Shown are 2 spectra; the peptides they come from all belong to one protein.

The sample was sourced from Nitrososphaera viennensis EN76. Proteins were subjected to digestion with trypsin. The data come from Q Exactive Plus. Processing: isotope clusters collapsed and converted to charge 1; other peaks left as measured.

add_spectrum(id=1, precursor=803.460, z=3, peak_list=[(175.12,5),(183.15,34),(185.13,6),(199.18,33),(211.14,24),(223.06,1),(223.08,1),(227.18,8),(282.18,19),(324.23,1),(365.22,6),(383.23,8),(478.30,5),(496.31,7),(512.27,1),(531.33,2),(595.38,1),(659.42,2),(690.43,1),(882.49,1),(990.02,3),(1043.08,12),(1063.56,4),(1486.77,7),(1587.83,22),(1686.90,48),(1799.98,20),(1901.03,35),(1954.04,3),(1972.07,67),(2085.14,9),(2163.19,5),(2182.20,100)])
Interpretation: LIPLATLVTPNRMEAEKLSGVR 0.99
Ions assigned: y1 at 175.12; y5 at 531.33; y6 at 659.42; y13 at 1486.77; y14 at 1587.83; y15 at 1686.90; y16 at 1799.98; y17 at 1901.03; y18 at 1972.07; y19 at 2085.14; y19²⁺ at 1043.08; y20 at 2182.20; b2 at 227.18; b3 at 324.23; a2 at 199.18; IP-CO internal at 183.15; LA internal at 185.13; IP internal at 211.14; PLA internal at 282.18; PLAT internal at 383.23; PLATL internal at 496.31; PLATLV internal at 595.38

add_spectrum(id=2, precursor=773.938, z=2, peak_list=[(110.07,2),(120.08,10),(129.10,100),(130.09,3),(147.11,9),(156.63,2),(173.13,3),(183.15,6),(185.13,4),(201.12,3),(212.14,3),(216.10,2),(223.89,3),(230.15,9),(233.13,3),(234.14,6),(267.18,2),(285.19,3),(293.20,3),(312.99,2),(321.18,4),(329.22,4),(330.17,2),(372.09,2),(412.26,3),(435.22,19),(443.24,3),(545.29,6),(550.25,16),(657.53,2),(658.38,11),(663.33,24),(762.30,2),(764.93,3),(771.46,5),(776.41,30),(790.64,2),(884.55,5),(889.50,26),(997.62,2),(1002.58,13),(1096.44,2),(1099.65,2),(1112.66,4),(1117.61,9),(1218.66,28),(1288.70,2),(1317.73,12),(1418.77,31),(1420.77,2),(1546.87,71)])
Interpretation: KTVTDILLLDNSSK 0.99
Ions assigned: y1 at 147.11; y2 at 234.14; y3 at 321.18; y4 at 435.22; y5 at 550.25; y6 at 663.33; y7 at 776.41; y8 at 889.50; y9 at 1002.58; y10 at 1117.61; y11 at 1218.66; y12 at 1317.73; y13 at 1418.77; b2 at 230.15; b3 at 329.22; b5 at 545.29; b6 at 658.38; b7 at 771.46; b8 at 884.55; b9 at 997.62; b10 at 1112.66; y1-H2O at 129.10; y1-NH3 at 130.09; b2-H2O at 212.14; b4-H2O at 412.26; prec-H2O²⁺ at 764.93; prec at 1546.87; TV-CO internal at 173.13; TV internal at 201.12; TDI internal at 330.17

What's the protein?
Putative phosphomethylpyrimidine kinase (thiD, A0A060HDX8).

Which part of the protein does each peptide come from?
LIPLATLVTPNRMEAEKLSGVR (156-177), KTVTDILLLDNSSK (209-222).

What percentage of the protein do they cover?
They account for 36 of the protein's 476 residues (8%).